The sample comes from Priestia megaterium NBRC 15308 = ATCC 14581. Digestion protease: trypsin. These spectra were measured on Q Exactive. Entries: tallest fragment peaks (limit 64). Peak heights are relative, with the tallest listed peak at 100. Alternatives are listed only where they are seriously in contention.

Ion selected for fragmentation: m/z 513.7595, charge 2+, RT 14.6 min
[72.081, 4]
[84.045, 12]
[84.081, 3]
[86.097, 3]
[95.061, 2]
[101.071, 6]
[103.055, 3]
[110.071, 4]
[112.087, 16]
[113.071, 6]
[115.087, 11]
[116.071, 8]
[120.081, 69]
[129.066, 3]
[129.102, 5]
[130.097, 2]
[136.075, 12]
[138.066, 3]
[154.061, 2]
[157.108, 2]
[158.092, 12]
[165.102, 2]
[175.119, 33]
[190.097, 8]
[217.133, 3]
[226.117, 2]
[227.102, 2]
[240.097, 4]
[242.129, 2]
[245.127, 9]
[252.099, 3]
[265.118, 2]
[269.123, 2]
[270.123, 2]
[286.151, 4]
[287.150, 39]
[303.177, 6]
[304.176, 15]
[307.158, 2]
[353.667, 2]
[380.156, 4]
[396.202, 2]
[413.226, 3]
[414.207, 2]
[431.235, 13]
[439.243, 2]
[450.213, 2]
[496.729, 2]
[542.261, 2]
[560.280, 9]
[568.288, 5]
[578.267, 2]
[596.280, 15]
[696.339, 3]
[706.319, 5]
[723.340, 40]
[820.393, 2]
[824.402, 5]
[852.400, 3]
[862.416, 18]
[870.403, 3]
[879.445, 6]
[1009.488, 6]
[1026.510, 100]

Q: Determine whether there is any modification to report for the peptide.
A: The answer is no.

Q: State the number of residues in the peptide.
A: The peptide is 7 residues long.

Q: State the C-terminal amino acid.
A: R = arginine.

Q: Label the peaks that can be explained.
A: immonium E-H2O at 84.045, immonium Q at 101.071, immonium R-NH3 at 112.087, immonium F at 120.081, immonium Y at 136.075, y1-H2O at 157.108, y1-NH3 at 158.092, y1 at 175.119, y2-NH3 at 286.151, b2-NH3 at 287.150, y2 at 303.177, b2 at 304.176, b5-H2O++ at 353.667, y3-H2O at 413.226, y3-NH3 at 414.207, y3 at 431.235, a3 at 439.243, b3-NH3 at 450.213, y4 at 560.280, a4 at 568.288, b4-H2O at 578.267, b4 at 596.280, y5 at 723.340, a6 at 824.402, b6 at 852.400, y6-NH3 at 862.416, y6 at 879.445, p at 1026.510

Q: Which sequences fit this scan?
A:
  FRYEQQR: very high

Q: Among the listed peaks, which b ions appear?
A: b2, b4 and b6.

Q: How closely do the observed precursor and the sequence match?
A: theoretical_mz=513.7594; error=+0.2 ppm.